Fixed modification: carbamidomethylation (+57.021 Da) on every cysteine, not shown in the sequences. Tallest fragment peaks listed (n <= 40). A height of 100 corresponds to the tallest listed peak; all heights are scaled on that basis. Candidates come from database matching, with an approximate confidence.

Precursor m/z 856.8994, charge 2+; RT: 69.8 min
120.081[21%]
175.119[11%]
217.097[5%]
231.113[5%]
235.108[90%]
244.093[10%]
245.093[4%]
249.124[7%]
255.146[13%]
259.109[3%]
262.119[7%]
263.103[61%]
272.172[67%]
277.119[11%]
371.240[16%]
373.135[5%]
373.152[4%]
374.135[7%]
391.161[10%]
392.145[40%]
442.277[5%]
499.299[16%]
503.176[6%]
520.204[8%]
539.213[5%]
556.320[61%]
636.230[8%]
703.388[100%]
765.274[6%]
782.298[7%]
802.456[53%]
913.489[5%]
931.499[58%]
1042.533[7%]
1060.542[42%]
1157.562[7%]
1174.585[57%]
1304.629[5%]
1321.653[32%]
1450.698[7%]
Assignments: 175.119 y1 +R | 272.172 y2 +P | 371.240 y3 +V | 442.277 y4 +A | 499.299 y5 +G | 556.320 y6 +G | 703.388 y7 +F | 802.456 y8 +V | 931.499 y9 +E | 1060.542 y10 +E | 1174.585 y11 +N | 1321.653 y12 +F | 1450.698 y13 +E | 263.103 b2 +DF | 392.145 b3 +E | 539.213 b4 +F | 782.298 b6 +NE | 255.146 y2-NH3 | 913.489 y9-H2O | 1042.533 y10-H2O | 1157.562 y11-NH3 | 1304.629 y12-NH3 | 245.093 b2-H2O | 374.135 b3-H2O | 636.230 b5-NH3 | 765.274 b6-NH3 | 235.108 a2 | 244.093 internal-NE | 249.124 internal-FE-CO | 259.109 internal-FE-H2O | 262.119 internal-FN | 277.119 internal-FE | 373.135 internal-NEE | 373.152 internal-EFN-H2O | 391.161 internal-EFN | 520.204 internal-EFNE | 120.081 immonium F
Assignment: DFEFNEEVFGGAVPR
Confidence: secure, 99%
Molecular formula: C78H109N19O25 | Error: +0.0 ppm | Matched intensity: 98% | Organism: Dehalobacter restrictus | Neutral mass: 1711.784 Da

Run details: The sample comes from Dehalobacter restrictus. The digesting enzyme was trypsin. How were the spectra acquired? On Orbitrap Exploris 480, using HCD.